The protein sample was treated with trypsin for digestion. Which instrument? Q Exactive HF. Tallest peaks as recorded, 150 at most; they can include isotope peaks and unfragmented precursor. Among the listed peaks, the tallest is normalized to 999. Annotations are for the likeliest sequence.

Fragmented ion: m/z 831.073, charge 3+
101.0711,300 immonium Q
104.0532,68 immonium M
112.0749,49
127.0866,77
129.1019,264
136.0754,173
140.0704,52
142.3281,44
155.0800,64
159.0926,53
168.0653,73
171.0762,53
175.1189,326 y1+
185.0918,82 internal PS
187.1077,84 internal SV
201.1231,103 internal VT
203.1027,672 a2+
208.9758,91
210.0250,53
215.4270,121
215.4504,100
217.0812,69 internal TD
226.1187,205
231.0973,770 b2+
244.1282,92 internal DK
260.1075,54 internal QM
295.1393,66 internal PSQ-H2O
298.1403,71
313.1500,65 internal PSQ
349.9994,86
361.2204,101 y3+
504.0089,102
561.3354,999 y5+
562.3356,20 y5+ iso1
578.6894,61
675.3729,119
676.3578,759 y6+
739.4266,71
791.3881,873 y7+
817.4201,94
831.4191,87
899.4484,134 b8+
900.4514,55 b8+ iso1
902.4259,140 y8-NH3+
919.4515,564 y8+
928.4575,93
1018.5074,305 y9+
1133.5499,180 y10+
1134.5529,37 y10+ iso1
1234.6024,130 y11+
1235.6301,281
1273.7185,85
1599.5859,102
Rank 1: TEIDKPSQMQVTDVQDN[+0.9840]SISVR
Match confidence: confident
Competing matches: -
Modified residues: deamidation on N17; Molecular formula: C102H171N29O41S; Calculated mass: 2490.1908 Da; Share of listed intensity explained: 72%; Observed mass: 2490.197 Da; Stretches of unproven order: T1-E2, I3-Q8, M9-V11, S18-I19, S20-V21